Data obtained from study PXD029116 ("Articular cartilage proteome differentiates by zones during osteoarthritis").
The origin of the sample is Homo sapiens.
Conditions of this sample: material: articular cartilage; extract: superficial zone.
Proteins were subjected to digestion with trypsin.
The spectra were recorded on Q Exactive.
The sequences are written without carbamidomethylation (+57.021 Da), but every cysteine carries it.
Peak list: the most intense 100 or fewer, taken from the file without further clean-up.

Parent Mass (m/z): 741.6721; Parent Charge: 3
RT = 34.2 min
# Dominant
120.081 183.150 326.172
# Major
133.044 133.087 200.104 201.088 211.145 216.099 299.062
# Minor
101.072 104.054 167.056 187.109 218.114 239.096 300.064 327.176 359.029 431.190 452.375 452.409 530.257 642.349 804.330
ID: TNTNVNCPIECFMPLDVQA
Posterior probability: 0.90
Not ruled out: none close
Modifications: only the fixed ones
Theoretical neutral mass: 2221.9806 Da
Precursor error: +6.2 ppm
Backbone bonds with an ion: 6 of 18
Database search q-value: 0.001
Species: Homo sapiens
Fragment matches: Imm-Q 101.072 | Imm-M 104.054 | Imm-F 120.081 | Imm-C(cam) 133.044 | y2-H2O 200.104 | y2-NH3 201.088 | b2 216.099 | y2 218.114 | internal-PLD 326.172 | internal-PLD iso1 327.176 | b4 431.190 | b5 530.257 | y6 642.349 | b7 804.330